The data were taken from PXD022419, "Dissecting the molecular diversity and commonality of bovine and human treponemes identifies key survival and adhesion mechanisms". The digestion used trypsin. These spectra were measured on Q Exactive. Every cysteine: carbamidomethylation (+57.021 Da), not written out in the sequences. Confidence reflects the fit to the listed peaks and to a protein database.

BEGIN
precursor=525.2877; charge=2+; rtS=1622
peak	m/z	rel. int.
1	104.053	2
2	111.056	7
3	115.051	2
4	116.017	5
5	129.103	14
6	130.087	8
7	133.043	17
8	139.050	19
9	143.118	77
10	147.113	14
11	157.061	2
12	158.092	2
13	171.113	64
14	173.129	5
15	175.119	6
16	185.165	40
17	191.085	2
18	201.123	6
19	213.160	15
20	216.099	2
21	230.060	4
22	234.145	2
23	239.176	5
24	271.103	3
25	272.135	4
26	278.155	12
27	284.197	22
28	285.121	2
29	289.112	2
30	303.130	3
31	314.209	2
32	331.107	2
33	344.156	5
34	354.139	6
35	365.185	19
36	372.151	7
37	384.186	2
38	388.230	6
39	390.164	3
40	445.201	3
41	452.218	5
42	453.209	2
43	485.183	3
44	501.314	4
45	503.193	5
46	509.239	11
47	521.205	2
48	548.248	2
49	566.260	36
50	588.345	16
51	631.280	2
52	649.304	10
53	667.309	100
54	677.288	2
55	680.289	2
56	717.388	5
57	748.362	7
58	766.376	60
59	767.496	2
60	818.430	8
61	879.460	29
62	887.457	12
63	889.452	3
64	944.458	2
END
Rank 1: AVIVTGGSSMK
Match confidence: 99%
Modifications: none
Elemental formula: C44H80N12O15S
Calculated monoisotopic mass: 1048.5587 Da
Mass error: +2.1 ppm
Bond coverage: 9 of 10
Protein: Iron-containing alcohol dehydrogenase (TPE_0336, S5ZJU8)
Protein positions: 30-40
Labelled peaks: 147.113 (y1 +K), 278.155 (y2 +M), 365.185 (y3 +S), 452.218 (y4 +S), 509.239 (y5 +G), 566.260 (y6 +G), 667.309 (y7 +T), 766.376 (y8 +V), 879.460 (y9 +I), 171.113 (b2 +AV), 284.197 (b3 +I), 129.103 (y1-H2O), 130.087 (y1-NH3), 548.248 (y6-H2O), 649.304 (y7-H2O), 748.362 (y8-H2O), 143.118 (a2), 115.051 (int GG), 173.129 (int VT-CO), 185.165 (int VI-CO), 201.123 (int VT), 213.160 (int VI), 216.099 (int TGG), 289.112 (int GGSS), 303.130 (int TGGS), 314.209 (int IVT), 104.053 (imm. M)